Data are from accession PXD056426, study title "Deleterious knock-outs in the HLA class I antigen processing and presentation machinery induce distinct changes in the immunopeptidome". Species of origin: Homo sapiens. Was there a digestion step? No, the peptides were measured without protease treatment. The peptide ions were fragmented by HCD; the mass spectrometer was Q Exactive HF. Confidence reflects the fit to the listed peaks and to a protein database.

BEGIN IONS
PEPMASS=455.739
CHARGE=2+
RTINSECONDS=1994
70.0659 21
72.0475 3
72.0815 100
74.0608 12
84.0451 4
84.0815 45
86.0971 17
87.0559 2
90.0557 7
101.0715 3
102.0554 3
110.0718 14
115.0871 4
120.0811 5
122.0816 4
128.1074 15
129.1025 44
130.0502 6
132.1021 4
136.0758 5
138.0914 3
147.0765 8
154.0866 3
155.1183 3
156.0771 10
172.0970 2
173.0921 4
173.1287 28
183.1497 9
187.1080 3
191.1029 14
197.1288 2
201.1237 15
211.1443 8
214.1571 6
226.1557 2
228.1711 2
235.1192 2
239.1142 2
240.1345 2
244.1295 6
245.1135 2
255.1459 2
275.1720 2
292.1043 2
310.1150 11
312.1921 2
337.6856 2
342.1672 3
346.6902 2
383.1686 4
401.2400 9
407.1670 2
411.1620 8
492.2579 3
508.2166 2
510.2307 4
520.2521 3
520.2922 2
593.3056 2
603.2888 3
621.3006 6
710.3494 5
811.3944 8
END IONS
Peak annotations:
70.07: immonium P
72.08: immonium V
74.06: immonium T
86.10: immonium L/I
90.06: y(1)
110.07: immonium H
173.09: y(2)-18
173.13: a(2)
183.15: internal PI-28
191.10: y(2)
201.12: b(2)
211.14: internal PI
235.12: internal HP
240.13: b(3)-18
310.12: internal GDH
312.19: internal PIT
401.24: y(4)
407.17: internal GDHP
411.16: internal TGDH
510.23: b(5)
520.29: y(5)-18
710.35: y(7)
811.39: y(8)
Possible peptides:
- VTGDHPITA [very strong, 98%]
Mods: none; Formula: C39H63N11O14; Calculated mass: 909.4556 Da; Order taken from the database: G3-H5, P6-I7